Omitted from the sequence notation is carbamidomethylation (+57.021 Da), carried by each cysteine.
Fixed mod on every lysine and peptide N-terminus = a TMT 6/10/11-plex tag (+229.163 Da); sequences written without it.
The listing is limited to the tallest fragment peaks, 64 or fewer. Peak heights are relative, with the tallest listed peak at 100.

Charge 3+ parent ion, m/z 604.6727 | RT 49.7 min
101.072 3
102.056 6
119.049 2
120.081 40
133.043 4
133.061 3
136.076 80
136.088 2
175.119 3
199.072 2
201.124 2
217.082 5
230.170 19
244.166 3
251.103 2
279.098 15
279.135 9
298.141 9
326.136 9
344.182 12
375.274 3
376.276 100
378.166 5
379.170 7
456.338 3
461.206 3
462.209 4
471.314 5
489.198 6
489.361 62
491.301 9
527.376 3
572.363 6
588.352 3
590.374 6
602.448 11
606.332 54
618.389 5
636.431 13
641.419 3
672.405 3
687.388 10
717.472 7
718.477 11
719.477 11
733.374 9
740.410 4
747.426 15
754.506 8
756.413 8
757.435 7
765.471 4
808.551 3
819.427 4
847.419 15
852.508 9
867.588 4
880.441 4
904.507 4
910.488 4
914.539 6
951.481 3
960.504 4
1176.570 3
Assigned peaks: 376.276 y1; 489.361 y2; 636.431 y3; 765.471 y4; 852.508 y5; 471.314 b2; 572.363 b3; 687.388 b4; 847.419 b5; 960.504 b6; 1176.570 b8; 819.427 a5; 101.072 imm Q; 102.056 imm E; 120.081 imm F; 133.043 imm C(cam); 230.170 intact tag
Best candidate: QLTDCISEFLK
Match confidence: very high
PTMs: only the fixed ones; Formula: C75[13C]8H136N16[15N]2O24S; Precursor mass error: +3.2 ppm; Bond coverage: 9 of 10; Precursor neutral mass: 1810.996 Da

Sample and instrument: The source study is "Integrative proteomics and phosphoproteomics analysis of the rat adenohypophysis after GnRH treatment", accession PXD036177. organism=Rattus norvegicus. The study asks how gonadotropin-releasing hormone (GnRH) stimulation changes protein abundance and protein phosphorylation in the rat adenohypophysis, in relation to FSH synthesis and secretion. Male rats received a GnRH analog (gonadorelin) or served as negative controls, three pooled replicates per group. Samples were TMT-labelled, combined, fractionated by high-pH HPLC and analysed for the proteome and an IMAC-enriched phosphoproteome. Conditions of this sample: material: adenohypophysis; multiplexed conditions: negative control and GnRH (gonadorelin) treated. Protein digestion was performed with trypsin. The spectra come from Q Exactive HF, and fragmentation was by HCD.